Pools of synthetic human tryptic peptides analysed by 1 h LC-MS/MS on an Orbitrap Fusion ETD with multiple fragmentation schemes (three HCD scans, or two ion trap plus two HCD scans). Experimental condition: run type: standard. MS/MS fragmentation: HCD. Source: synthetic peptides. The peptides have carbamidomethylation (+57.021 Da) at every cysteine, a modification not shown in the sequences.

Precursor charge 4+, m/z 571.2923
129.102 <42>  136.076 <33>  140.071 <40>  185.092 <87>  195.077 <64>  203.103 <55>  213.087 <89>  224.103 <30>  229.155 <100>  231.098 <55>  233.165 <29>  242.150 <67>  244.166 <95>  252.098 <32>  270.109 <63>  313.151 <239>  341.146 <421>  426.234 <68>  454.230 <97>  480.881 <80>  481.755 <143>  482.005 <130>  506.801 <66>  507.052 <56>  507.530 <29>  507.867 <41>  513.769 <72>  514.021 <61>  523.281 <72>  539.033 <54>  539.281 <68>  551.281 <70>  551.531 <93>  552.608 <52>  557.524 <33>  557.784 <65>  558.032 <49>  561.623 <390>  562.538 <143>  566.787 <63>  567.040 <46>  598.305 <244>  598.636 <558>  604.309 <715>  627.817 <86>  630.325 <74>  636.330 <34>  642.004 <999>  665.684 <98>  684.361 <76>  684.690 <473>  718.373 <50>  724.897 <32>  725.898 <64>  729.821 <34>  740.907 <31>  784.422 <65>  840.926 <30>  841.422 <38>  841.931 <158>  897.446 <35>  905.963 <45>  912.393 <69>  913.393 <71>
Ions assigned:
129.10,y1-H2O
203.10,a2
213.09,b2-H2O
231.10,b2
242.15,internal LQ
244.17,y2
270.11,b3-H2O
341.15,b4-H2O
454.23,b5-H2O
513.77,y18(4+)
514.02,y18(4+) 13C
523.28,y13(3+)
539.03,y19(4+)
539.28,y19(4+) 13C
561.62,y14(3+)
566.79,prec-H2O(4+)
567.04,prec-NH3(4+)
604.31,y15(3+)
627.82,y10(2+)
642.00,y16(3+)
665.68,y17(3+)
684.36,y11(2+)
684.69,y18(3+)
718.37,y19(3+)
740.91,y12(2+)
784.42,y13(2+)
841.93,y14(2+)
905.96,y15(2+)
Peptide matches:
- ETGALQDSLLHCVREESIPK, 99%
Calculated monoisotopic mass: 2281.1372 Da; Precursor mass error: +1.2 ppm; Bonds covered: 11 of 19; Precursor neutral mass: 2281.140 Da